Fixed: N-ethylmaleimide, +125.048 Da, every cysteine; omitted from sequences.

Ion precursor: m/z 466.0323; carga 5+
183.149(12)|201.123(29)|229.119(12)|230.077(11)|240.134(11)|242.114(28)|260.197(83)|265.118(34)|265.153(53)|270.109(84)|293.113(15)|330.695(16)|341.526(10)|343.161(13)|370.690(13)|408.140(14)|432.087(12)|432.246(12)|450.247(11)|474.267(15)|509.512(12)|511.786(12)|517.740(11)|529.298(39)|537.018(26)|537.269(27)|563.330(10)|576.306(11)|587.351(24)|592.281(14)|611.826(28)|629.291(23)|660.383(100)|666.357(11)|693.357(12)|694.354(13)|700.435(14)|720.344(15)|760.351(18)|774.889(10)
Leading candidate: YEDLEKYYAEDKLHPGDLK (prob. 99%)
PTMs: none
Formula: C106H156N24O35
Share of listed intensity explained: 49%
Bonds covered: 11 of 18
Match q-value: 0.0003
Protein match: Tyrosine--tRNA ligase (TyrRS, Q9VV60)
Protein positions: 294-312
Species: Drosophila melanogaster
Peak identities:
183.149(12) none|201.123(29) none|229.119(12) none|230.077(11) none|240.134(11) none|242.114(28) none|260.197(83) y2|265.118(34) a2|265.153(53) y5^2|270.109(84) internal PGD|293.113(15) b2|330.695(16) none|341.526(10) y9^3|343.161(13) none|370.690(13) none|408.140(14) b3|432.087(12) none|432.246(12) y4|450.247(11) none|474.267(15) none|509.512(12) none|511.786(12) y9^2|517.740(11) none|529.298(39) y5|537.018(26) none|537.269(27) none|563.330(10) none|576.306(11) y10^2|587.351(24) none|592.281(14) none|611.826(28) y11^2|629.291(23) none|660.383(100) none|666.357(11) y6|693.357(12) y12^2|694.354(13) none|700.435(14) none|720.344(15) none|760.351(18) b6-H2O|774.889(10) y13^2

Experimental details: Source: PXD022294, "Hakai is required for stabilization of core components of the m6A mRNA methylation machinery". Sample species: Drosophila melanogaster. Experimental condition: strain: S2R+; material: cells; silac mix: Hakai knockdown (heavy) vs lacZ control knockdown (light), forward. Proteolysis: trypsin. Fragmentation: HCD; instrument: Q Exactive Plus.